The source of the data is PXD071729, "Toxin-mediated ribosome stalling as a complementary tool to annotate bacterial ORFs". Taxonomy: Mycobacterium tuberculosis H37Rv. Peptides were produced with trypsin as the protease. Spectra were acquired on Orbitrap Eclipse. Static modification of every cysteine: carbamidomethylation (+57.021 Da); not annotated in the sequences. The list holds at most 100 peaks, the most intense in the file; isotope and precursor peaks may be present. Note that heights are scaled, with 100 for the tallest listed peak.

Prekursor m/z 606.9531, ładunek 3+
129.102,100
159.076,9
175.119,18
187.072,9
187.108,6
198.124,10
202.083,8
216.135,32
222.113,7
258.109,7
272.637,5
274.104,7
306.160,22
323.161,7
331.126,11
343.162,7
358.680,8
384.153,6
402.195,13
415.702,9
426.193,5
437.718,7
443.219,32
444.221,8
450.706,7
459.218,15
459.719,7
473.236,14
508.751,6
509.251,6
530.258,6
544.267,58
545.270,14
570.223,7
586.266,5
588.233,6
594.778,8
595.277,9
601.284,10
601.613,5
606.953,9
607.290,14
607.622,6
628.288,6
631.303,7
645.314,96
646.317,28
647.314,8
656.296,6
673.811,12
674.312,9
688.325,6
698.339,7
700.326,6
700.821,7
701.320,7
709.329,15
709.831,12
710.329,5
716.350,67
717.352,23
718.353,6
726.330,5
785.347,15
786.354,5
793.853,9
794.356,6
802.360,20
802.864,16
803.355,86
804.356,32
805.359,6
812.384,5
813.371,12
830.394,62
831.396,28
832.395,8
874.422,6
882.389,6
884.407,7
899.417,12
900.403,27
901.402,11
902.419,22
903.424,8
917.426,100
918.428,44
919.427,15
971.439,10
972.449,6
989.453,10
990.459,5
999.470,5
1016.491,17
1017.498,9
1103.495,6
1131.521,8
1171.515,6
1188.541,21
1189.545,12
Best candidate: SKGEAGTGDVSNATTHMR
Match confidence: 0.95
Modified residues: none
Formula: C71H119N25O29S
Monoisotopic mass: 1817.8326 Da
Precursor error: +2.7 ppm
Share of listed intensity explained: 89%
Bonds covered: 15 of 17
From protein: Pyridoxal 5'-phosphate synthase subunit PdxS (pdxS, P9WII9)
Protein positions: 153-170
Precursor neutral mass: 1817.837 Da
Ion assignments: y1 175.12, y2 306.16, y3 443.22, y3++ 222.11, y4 544.27, y4++ 272.64, y5 645.31, y5++ 323.16, y6 716.35, y6++ 358.68, y7 830.39, y7++ 415.70, y8 917.43, y8++ 459.22, y9 1016.49, y9++ 508.75, y10 1131.52, y11 1188.54, y11++ 594.78, y13++ 673.81, y14++ 709.33, y16++ 802.36, b2 216.14, b4 402.20, b5 473.24, b6 530.26, b7 631.30, b8 688.33, b9 803.36, b10 902.42, b11 989.45, b12 1103.50, y3-NH3 426.19, y5-NH3 628.29, y6-H2O 698.34, y7-H2O 812.38, y7-NH3 813.37, y8-H2O 899.42, y8-NH3 900.40, y8-NH3++ 450.71, y9-NH3 999.47, y11-NH3 1171.52, y11-NH3++ 586.27, y14-H2O++ 700.33, y14-NH3++ 700.82, y16-NH3++ 793.85, b2-H2O 198.12, b9-H2O 785.35, b10-H2O 884.41, b11-H2O 971.44, a10 874.42, precursor+++ 606.95, internal GT 159.08, internal GE 187.07, internal VS 187.11, internal SN 202.08, internal GEA 258.11, internal TGD 274.10, internal GTGD 331.13, y3 isotope 444.22, y8++ isotope 459.72, y9++ isotope 509.25, y4 isotope 545.27, y11++ isotope 595.28, precursor+++ isotope 607.29, precursor+++ 2nd isotope 607.62, y5 isotope 646.32, y13++ isotope 674.31, y14-NH3++ isotope 701.32, y14++ isotope 709.83, y14++ 2nd isotope 710.33, y6 isotope 717.35, y6 2nd isotope 718.35, b9-H2O isotope 786.35, y16-NH3++ isotope 794.36, y16++ isotope 802.86, b9 isotope 804.36, b9 2nd isotope 805.36, y7 isotope 831.40, y7 2nd isotope 832.40, y8-NH3 isotope 901.40, b10 isotope 903.42, y8 isotope 918.43, y8 2nd isotope 919.43, b11-H2O isotope 972.45, b11 isotope 990.46, y9 isotope 1017.50, y11 isotope 1189.55